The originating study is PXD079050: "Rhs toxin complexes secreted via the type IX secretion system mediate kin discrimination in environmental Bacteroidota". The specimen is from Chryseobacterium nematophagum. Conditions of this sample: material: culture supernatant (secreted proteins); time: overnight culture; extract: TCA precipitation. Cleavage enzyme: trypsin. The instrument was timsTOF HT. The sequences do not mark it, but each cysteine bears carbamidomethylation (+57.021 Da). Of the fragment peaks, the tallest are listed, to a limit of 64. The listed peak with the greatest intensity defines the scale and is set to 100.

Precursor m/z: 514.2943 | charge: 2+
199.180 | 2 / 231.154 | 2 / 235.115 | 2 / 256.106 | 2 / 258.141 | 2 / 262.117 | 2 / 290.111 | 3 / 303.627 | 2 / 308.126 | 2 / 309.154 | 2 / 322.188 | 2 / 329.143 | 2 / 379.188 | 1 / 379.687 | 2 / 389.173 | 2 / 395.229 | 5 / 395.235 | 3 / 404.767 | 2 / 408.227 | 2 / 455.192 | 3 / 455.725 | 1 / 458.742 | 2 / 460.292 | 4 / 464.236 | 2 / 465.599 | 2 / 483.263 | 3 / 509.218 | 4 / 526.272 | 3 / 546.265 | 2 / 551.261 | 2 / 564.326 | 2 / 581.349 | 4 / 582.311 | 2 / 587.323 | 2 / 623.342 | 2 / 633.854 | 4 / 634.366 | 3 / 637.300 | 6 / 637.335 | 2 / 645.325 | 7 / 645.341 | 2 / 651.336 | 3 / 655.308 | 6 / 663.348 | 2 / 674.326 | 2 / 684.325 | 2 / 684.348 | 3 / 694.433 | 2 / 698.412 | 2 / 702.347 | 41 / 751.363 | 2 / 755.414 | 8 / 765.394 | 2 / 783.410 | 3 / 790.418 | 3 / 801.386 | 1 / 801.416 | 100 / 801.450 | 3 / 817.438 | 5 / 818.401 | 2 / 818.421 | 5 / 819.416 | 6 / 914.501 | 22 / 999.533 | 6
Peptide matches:
#1 ILVGSYFTK | 99%
Modified residues: none
Calculated mass: 1026.5750 Da
Precursor error: -0.9 ppm
Intensity explained: 56%
Precursor neutral mass: 1026.574 Da
Annotation:
199.180 | 2 "a2" / 231.154 | 2 "?" / 235.115 | 2 "?" / 256.106 | 2 "?" / 258.141 | 2 "?" / 262.117 | 2 "?" / 290.111 | 3 "?" / 303.627 | 2 "?" / 308.126 | 2 "internal-GSY" / 309.154 | 2 "?" / 322.188 | 2 "?" / 329.143 | 2 "?" / 379.188 | 1 "?" / 379.687 | 2 "?" / 389.173 | 2 "?" / 395.229 | 5 "y3" / 395.235 | 3 "?" / 404.767 | 2 "?" / 408.227 | 2 "?" / 455.192 | 3 "internal-GSYF" / 455.725 | 1 "?" / 458.742 | 2 "?" / 460.292 | 4 "?" / 464.236 | 2 "?" / 465.599 | 2 "?" / 483.263 | 3 "?" / 509.218 | 4 "?" / 526.272 | 3 "?" / 546.265 | 2 "?" / 551.261 | 2 "?" / 564.326 | 2 "?" / 581.349 | 4 "?" / 582.311 | 2 "?" / 587.323 | 2 "?" / 623.342 | 2 "?" / 633.854 | 4 "?" / 634.366 | 3 "?" / 637.300 | 6 "?" / 637.335 | 2 "?" / 645.325 | 7 "y5" / 645.341 | 2 "?" / 651.336 | 3 "?" / 655.308 | 6 "?" / 663.348 | 2 "?" / 674.326 | 2 "?" / 684.325 | 2 "?" / 684.348 | 3 "?" / 694.433 | 2 "?" / 698.412 | 2 "?" / 702.347 | 41 "y6" / 751.363 | 2 "?" / 755.414 | 8 "?" / 765.394 | 2 "?" / 783.410 | 3 "y7-18" / 790.418 | 3 "?" / 801.386 | 1 "?" / 801.416 | 100 "y7" / 801.450 | 3 "?" / 817.438 | 5 "?" / 818.401 | 2 "?" / 818.421 | 5 "?" / 819.416 | 6 "?" / 914.501 | 22 "y8" / 999.533 | 6 "?"